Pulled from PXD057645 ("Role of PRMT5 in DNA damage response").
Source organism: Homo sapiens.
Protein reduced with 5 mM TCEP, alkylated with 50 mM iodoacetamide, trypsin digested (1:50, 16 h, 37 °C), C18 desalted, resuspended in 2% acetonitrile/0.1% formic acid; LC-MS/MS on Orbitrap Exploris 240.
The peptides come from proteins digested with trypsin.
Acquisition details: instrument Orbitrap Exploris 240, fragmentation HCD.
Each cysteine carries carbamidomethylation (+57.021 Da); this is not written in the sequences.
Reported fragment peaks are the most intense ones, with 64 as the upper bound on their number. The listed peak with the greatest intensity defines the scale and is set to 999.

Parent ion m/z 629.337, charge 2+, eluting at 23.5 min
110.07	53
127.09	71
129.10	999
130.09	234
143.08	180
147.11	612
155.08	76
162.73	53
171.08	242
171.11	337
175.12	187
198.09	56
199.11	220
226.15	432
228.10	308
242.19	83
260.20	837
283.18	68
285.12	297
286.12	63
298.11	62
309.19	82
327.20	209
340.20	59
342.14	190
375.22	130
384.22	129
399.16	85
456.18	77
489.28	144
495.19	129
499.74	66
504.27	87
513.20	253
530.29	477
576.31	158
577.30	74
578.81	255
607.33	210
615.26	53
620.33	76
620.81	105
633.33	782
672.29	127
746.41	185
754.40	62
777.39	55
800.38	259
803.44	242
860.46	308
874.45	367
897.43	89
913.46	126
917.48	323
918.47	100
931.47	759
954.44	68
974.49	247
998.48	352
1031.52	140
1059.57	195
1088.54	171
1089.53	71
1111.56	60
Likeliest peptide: TPKGPSSVEDIK
Confidence: high
Runners-up: none close
PTMs: none
Monoisotopic mass: 1256.6612 Da
Explained intensity: 55%
Backbone bonds with an ion: 9 of 11
Observed mass: 1256.659 Da
Stretches of unproven order: S6-V8
Peaks accounted for: 129.10: y1-H2O | 260.20: y2 | 931.47: y9 | 147.11: y1 | 530.29: y10++ | 226.15: internal PK | 874.45: y8 | 998.48: b10 | 171.11: a2 | 578.81: y11++ | 130.09: y1-NH3 | 199.11: b2 | 327.20: b3 | 1059.57: y10 | 375.22: y3 | 384.22: b4 | 913.46: y9-H2O | 504.27: y4 | 242.19: y2-H2O | 309.19: b3-H2O | 155.08: internal GP | 620.33: p-H2O++ | 127.09: internal GP-CO | 283.18: internal PKG | 499.74: b10++ | 754.40: b8 | 1111.56: b11 | 777.39: y7